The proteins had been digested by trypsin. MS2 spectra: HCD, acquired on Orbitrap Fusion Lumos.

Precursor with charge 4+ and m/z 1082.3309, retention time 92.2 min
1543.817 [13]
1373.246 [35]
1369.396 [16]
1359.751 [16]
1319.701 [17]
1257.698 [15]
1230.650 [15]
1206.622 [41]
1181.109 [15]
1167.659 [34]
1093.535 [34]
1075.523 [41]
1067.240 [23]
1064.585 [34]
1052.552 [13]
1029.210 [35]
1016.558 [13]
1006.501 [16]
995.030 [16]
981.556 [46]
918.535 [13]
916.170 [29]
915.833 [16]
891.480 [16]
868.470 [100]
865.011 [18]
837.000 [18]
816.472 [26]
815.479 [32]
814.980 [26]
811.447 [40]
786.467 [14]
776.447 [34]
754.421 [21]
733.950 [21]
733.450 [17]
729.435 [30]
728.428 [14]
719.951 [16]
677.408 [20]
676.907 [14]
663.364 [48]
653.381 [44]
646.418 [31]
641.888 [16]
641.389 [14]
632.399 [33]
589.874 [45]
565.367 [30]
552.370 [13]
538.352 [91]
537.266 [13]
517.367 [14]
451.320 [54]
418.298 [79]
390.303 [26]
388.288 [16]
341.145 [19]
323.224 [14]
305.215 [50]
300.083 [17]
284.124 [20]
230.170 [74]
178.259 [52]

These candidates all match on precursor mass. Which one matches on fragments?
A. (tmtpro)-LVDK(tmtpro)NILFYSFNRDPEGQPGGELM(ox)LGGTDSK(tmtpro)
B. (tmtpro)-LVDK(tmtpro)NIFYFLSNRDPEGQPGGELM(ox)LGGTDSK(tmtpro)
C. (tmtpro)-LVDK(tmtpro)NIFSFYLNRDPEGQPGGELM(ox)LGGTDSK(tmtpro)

Result: C, (tmtpro)-LVDK(tmtpro)NIFSFYLNRDPEGQPGGELM(ox)LGGTDSK(tmtpro). Matching b and y ions: 16 for A, 17 for B and 19 for C.

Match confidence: high, 98%
Matched peaks: 451.320 y1 +K(tmtpro), 538.352 y2 +S, 653.381 y3 +D, 754.421 y4 +T, 811.447 y5 +G, 868.470 y6 +G, 981.556 y7 +L, 418.298 b1 +(tmtpro)-L, 517.367 b2 +V, 632.399 b3 +D, 589.874 b5++ +K(tmtpro)N, 646.418 b6++ +I, 719.951 b7++ +F, 837.000 b9++ +SF, 918.535 b10++ +Y, 1167.659 b14++, 1373.246 b18++, 915.833 b18+++, 1029.210 b22+++, 1064.585 y8-CH4SO, 390.303 a1, 284.124 internal PEG, 341.145 internal PGGE, 305.215 cleaved tag, 916.170 b18+++ isotope